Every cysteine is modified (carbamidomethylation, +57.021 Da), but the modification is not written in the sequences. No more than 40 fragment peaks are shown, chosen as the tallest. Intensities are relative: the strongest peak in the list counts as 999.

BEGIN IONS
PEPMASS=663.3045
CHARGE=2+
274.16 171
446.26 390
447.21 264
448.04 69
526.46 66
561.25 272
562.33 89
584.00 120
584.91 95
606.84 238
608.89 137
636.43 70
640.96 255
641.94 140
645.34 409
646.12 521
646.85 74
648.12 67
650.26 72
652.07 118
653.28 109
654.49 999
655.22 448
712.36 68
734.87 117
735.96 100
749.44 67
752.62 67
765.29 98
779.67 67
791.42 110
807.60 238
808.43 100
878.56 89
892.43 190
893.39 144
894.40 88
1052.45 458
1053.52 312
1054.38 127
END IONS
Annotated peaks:
446.26	y4
561.25	y5 +D
791.42	y7 +MV
892.43	y8 +T
1052.45	y9 +C
606.84	y10^2+ +C
274.16	b2 +LC
765.29	b6
648.12	b5-H2O
654.49	p-H2O^2+
655.22	p-NH3^2+
562.33	y5 M+1
1053.52	y9 M+1
Possible sequences:
#1 LCCTMVDTLGR (99%)
Mods: only the fixed ones | Formula: C52H92N16O18S3 | Calculated monoisotopic mass: 1324.5938 Da | Backbone bonds with an ion: 6 of 10 | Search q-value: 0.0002 | Protein: Pyruvate kinase (CHLRE_06g280950v5, A0A2K3DPM5) | Species: Chlamydomonas reinhardtii | Observed mass: 1324.594 Da | Stretches of unproven order: M5-V6, T8-R11

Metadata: The biological material was derived from Chlamydomonas reinhardtii. Conditions of this sample: run type: fraction series; strain: UTEX 2337 (cell wall-less); material: whole cells; extract: nuclear extract (CelLytic PN kit); method: size exclusion fractionation (BioSep-SEC-s4000), Orbitrap Fusion; fraction: 14. Proteolytic enzyme: trypsin. The fragment scans are low resolution (about ±0.5 m/z).